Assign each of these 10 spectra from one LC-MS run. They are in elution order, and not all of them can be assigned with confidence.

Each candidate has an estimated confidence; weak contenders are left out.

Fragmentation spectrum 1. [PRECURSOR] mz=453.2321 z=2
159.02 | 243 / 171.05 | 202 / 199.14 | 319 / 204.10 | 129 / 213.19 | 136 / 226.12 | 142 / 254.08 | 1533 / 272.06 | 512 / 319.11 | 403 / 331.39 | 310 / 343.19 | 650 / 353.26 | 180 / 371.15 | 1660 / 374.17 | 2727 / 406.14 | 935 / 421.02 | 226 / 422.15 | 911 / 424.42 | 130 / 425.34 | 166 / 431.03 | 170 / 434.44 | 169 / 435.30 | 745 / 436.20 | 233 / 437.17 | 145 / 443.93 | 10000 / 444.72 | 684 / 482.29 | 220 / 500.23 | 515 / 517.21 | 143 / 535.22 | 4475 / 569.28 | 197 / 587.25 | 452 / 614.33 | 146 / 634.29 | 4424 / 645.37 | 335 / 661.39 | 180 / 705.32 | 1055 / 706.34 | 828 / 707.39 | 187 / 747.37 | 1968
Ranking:
#1 GTLVESN(deam)GK - firm, 98%
Modified residues: deamidation on N7
Protein: Asparagine--tRNA ligase (asnS, A0A1M6A1A2)
Protein positions: 72-80
Peak assignments: precursor-H2O++ = 443.93; y5 = 535.22; y6 = 634.29; y7++ = 374.17; y7 = 747.37; b4 = 371.15; b3-H2O = 254.08; y4 = 406.14; a4 = 343.19; b5 = 500.23; b3 = 272.06; b6 = 587.25; y3 = 319.11; b2 = 159.02; b5-H2O = 482.29; b6-H2O = 569.28; y2 = 204.10

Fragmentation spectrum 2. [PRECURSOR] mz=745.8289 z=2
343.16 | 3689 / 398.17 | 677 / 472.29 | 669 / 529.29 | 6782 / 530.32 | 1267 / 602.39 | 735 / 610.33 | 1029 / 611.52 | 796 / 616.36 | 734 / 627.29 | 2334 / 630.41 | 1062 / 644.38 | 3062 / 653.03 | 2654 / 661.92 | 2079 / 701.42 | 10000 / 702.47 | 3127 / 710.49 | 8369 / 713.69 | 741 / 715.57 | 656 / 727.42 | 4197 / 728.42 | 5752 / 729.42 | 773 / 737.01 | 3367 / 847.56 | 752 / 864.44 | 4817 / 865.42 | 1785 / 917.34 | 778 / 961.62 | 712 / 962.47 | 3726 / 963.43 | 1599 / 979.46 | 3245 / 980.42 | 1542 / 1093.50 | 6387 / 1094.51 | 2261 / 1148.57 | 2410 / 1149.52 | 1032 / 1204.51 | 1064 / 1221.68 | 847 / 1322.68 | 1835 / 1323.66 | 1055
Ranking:
#1 APTQNDYGN(deam)GEPAR - firm, 98%
Modified residues: deamidation on N9
Protein: Beta-galactosidase (SAMN02745229_02533, A0A1M5ZPK9)
Protein positions: 840-853
Peak assignments: y7 = 701.42; y13++ = 710.49; y5 = 529.29; y10 = 1093.50; y8 = 864.44; b9 = 962.47; y3 = 343.16; precursor-H2O++ = 737.01; y9 = 979.46; y7 isotope = 702.47; y6 = 644.38; y12-H2O++ = 653.03; b11 = 1148.57; b6 = 627.29; y10 isotope = 1094.51; y12++ = 661.92; y12 = 1322.68; y8 isotope = 865.42; b9 isotope = 963.43; y9 isotope = 980.42; y5 isotope = 530.32; y11-NH3 = 1204.51; y12 isotope = 1323.66; b11 isotope = 1149.52; b6-NH3 = 610.33; y11 = 1221.68; y11-H2O++ = 602.39; y9-H2O = 961.62; b4 = 398.17; y4 = 472.29

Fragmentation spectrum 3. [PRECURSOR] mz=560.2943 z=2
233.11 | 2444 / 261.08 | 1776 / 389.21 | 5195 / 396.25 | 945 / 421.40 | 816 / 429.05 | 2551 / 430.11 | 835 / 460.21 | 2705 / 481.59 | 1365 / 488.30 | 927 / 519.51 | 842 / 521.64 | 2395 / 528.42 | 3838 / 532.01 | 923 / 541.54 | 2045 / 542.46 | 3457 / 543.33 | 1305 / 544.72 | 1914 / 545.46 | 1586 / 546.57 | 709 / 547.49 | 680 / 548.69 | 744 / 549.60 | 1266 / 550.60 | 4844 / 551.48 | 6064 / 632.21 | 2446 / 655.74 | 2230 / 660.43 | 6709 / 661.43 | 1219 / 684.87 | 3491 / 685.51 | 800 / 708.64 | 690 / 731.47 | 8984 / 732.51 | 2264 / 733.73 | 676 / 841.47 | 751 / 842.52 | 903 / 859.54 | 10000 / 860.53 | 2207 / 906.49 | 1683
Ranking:
#1 M(ox)IQAN(deam)GVTLR - firm, 98%
Modified residues: oxidation on M1 and deamidation on N5
Protein: ATPase components of ABC transporters with duplicated ATPase domains (SAMN02745229_00952, A0A1M5W8L7)
Protein positions: 1-10
Peak assignments: y8 = 859.54; y7 = 731.47; y6 = 660.43; precursor-H2O++ = 551.48; y3 or b3 = 389.21; b4 = 460.21; b6 = 632.21; a2 = 233.11; y7 isotope = 732.51; y8 isotope = 860.53; b2 = 261.08; y5 = 545.46; y6 isotope = 661.43; y4 = 488.30; y8-NH3 = 842.52; y8-H2O = 841.47; y5 isotope = 546.57

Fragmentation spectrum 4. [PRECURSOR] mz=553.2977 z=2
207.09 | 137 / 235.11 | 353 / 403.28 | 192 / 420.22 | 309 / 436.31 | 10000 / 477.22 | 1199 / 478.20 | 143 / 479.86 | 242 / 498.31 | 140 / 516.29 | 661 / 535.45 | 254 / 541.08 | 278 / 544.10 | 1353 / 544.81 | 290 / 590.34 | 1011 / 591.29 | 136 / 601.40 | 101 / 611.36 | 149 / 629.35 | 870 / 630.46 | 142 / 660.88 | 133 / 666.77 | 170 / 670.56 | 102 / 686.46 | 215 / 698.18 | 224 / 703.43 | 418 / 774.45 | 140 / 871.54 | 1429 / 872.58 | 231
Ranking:
#1 FSPALIGN(deam)GTK - good, 95%
Modified residues: deamidation on N8
Protein: Oligopeptide transport system permease protein (SAMN02745229_00302, A0A1M5QH15)
Protein positions: 198-208
Peak assignments: y9++ = 436.31; y9 = 871.54; precursor-H2O++ = 544.10; y5 = 477.22; y6 = 590.34; b6 = 629.35; b5 = 516.29; y7 = 703.43; b2 = 235.11; y4 = 420.22; y10++ = 479.86; y9 isotope = 872.58; b6-H2O = 611.36; y5 isotope = 478.20; b6 isotope = 630.46; b5-H2O = 498.31; a2 = 207.09; y6 isotope = 591.29

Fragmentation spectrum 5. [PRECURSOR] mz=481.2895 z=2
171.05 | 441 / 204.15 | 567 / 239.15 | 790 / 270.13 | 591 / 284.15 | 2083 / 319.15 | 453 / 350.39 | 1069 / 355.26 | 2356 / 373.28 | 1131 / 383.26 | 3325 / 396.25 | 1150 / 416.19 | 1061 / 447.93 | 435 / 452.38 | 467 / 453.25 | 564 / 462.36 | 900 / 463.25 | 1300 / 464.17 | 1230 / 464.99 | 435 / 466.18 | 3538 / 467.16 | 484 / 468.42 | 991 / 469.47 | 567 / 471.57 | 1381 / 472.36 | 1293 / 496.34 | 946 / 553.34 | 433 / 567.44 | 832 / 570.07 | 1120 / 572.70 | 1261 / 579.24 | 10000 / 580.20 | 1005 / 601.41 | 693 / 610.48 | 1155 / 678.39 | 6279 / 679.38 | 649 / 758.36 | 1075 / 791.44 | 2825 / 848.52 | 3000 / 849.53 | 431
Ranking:
#1 IGLVIFN(deam)GK - firm, 99%
Modified residues: deamidation on N7
Protein: Uridine kinase (SAMN02745229_01534, A0A1M5YJ35)
Protein positions: 34-42
Peak assignments: y5 = 579.24; y6 = 678.39; y4 = 466.18; b4 = 383.26; y8 = 848.52; y7 = 791.44; a4 = 355.26; b3 = 284.15; y7++ = 396.25; b7 = 758.36; y5 isotope = 580.20; b5 = 496.34; y6 isotope = 679.38; y2 = 204.15; y4 isotope = 467.16; y3 = 319.15; b2 = 171.05; y8 isotope = 849.53

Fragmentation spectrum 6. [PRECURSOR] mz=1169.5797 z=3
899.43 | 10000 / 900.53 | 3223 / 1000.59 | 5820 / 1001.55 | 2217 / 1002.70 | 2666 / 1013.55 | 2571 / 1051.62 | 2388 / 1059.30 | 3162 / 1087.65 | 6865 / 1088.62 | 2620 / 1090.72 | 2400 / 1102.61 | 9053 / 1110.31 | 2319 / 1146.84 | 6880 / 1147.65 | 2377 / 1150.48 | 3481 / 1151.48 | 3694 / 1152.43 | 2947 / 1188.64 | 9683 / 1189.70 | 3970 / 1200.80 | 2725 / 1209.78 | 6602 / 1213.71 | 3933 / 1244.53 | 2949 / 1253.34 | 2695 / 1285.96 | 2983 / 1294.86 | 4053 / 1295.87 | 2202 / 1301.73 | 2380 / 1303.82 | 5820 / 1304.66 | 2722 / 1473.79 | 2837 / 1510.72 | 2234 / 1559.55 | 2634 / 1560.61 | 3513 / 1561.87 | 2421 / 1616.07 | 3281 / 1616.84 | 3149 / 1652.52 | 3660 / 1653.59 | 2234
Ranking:
#1 TVPINYHTTGEPADGFMLSGDITSTPDTVVIAGK as its M+2 isotope - good, 90%
Modified residues: none
Protein: YbbR domain-containing protein (SAMN02745229_02048, A0A1M5Z917)
Protein positions: 232-265
Peak assignments: y9 = 899.43; y12 = 1188.64; b21++ = 1102.61; y23++ = 1146.84; y11 = 1087.65; b23++ = 1209.78; y10 = 1000.59; b25++ = 1303.82; y12 isotope = 1189.70; b11 = 1213.71; b31++ = 1616.07; y9 isotope = 900.53; b24-NH3++ or b24-H2O++ = 1244.53; y15 = 1473.79; b23-H2O++ = 1200.80; b24++ = 1253.34; b30++ = 1559.55; y11 isotope = 1088.62; y13 = 1301.73; y10 isotope = 1001.55

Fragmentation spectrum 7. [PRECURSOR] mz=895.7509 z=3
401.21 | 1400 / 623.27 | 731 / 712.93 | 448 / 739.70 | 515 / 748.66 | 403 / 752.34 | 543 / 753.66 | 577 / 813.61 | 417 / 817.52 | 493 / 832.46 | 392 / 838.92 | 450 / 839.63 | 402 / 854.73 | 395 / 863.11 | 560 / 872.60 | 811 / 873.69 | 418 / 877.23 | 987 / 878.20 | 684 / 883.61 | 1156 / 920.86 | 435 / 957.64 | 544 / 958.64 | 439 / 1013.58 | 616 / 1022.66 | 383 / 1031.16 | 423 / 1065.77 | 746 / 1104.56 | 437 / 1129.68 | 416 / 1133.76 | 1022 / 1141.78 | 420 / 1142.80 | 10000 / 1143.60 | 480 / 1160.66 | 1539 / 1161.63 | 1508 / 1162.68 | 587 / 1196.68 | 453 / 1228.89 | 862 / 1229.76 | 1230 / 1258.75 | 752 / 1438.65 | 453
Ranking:
#1 LGVFTYSPEEDTVAATMEDQVPER as its M+1 isotope - tentative, 60%
Peak assignments: b21++ = 1142.80; y3 = 401.21; b21-H2O++ = 1133.76; y7 = 872.60; b13 = 1438.65; y9 = 1104.56; y7 isotope = 873.69; b16-H2O++ = 832.46

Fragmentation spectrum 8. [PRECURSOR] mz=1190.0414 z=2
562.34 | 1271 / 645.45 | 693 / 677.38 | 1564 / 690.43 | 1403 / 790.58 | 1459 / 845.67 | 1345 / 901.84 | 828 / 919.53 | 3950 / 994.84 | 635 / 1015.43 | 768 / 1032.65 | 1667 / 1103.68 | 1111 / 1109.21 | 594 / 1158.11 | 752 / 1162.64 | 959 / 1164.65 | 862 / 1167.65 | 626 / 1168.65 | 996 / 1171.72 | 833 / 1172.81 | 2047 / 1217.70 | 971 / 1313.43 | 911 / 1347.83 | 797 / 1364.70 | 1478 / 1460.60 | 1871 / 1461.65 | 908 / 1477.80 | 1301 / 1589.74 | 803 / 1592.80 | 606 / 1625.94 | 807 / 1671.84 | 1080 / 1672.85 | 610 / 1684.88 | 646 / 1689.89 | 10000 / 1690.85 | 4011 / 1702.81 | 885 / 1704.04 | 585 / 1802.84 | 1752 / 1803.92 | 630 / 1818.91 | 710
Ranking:
#1 FEDGQLPDLM(ox)NAIEIDNN(deam)GTR - fair, 80%
#2 FEDGQLPDLM(ox)NAIEIDN(deam)NGTR - speculative, 10%
Too few site-determining ions to place the modification firmly.
Protein: ATP synthase subunit beta (atpD, A0A1M6BYC6)
Protein positions: 21-41
Peak assignments, taking the likeliest candidate: y15 = 1689.89; y15 isotope = 1690.85; y8 = 919.53; y16 = 1802.84; y9 = 1032.65; y6 = 677.38; y12 = 1364.70; y7 = 790.58; b6 = 690.43; y15++ = 845.67; y13 = 1477.80; y5 = 562.34; y10 = 1103.68; y15-H2O = 1671.84; y11 = 1217.70; b10 = 1162.64; b15 = 1702.81; b14 = 1589.74; b15-H2O = 1684.88; y18++ = 994.84; y16 isotope = 1803.92; y14 = 1592.80

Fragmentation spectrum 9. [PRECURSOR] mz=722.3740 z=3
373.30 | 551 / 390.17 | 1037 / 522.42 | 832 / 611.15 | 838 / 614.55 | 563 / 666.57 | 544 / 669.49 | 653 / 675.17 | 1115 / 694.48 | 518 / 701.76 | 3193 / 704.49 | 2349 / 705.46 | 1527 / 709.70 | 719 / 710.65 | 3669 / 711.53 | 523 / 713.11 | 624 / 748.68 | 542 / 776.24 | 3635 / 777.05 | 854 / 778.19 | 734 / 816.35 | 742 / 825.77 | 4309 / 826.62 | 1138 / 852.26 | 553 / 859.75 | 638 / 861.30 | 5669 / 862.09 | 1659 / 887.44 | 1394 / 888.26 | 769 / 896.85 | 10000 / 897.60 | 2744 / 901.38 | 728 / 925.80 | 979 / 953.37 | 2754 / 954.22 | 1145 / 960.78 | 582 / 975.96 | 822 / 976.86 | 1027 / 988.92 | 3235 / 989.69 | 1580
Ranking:
#1 TSAIAAVMAQTIHTVN(deam)ASSYK - tentative, 40%
#2 TSAIAAVMAQTIHTVNASSYK as its M+1 isotope - speculative, 30%
#3 TSAIAAVMAQ(deam)TIHTVNASSYK - speculative, 15%
The extra dalton could be deamidation or an isotope peak.
Protein: MutS domain V (SAMN02745229_01046, A0A1M5WK65)
Protein positions: 384-404
Peak assignments, taking the likeliest candidate: y17++ = 896.85; y16++ = 861.30; y15++ = 825.77; y13++ = 710.65; y14++ = 776.24; y19++ = 988.92; y18++ = 953.37; y12++ = 675.17; y11++ = 611.15; b9 = 816.35; b4 = 373.30; b15++ = 748.68

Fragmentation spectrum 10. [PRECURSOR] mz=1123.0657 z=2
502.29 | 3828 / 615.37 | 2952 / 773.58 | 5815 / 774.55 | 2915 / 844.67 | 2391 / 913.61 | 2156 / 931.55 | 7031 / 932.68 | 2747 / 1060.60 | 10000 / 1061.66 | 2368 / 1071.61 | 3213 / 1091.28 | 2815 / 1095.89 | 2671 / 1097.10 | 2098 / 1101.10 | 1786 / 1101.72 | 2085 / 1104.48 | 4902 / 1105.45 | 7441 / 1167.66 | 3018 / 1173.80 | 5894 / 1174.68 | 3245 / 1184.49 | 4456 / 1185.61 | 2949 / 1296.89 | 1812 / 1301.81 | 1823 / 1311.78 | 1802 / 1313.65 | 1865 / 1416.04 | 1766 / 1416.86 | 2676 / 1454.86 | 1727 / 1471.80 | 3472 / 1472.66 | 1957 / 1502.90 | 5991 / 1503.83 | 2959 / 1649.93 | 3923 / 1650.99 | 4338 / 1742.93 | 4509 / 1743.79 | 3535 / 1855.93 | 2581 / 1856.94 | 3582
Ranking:
#1 NFGEFFSNQIESAGTIILTR as its M+1 isotope - firm, 98%
Modified residues: none
Protein: Cobalamin synthesis protein cobW C-terminal domain-containing protein (SAMN02745229_00430, A0A1M5SXG7)
Protein positions: 135-154
Peak assignments: y10 = 1060.60; y9 = 931.55; y14 = 1502.90; y11 = 1173.80; y7 = 773.58; b16 = 1742.93; b10 = 1184.49; y15 isotope = 1650.99; y15 = 1649.93; y4 = 502.29; b17 isotope = 1856.94; b16 isotope = 1743.79; b13 = 1471.80; y11 isotope = 1174.68; b9 = 1071.61; y14 isotope = 1503.83; y5 = 615.37; b10 isotope = 1185.61; y7 isotope = 774.55; y9 isotope = 932.68; b17 = 1855.93; y8 = 844.67; y10 isotope = 1061.66; y9-H2O = 913.61; b13 isotope = 1472.66; b11 = 1313.65; y12 = 1301.81; y13 = 1416.04; b13-NH3 = 1454.86

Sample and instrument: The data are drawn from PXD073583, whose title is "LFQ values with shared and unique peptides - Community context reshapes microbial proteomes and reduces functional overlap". Synthetic consortia of gut-derived bacteria were grown as single cultures, pairwise cultures and four-member communities in YCFA medium with wheat straw fiber or fructose as the carbon source. Proteomes of cell pellets and supernatants were profiled to test how community partners, versus carbon source, shape each species' protein abundance and functional overlap. Sample conditions: medium: YCFA medium. Digestion: trypsin. Fragment ions were generated by CID. Fragment tolerance: 0.5 m/z.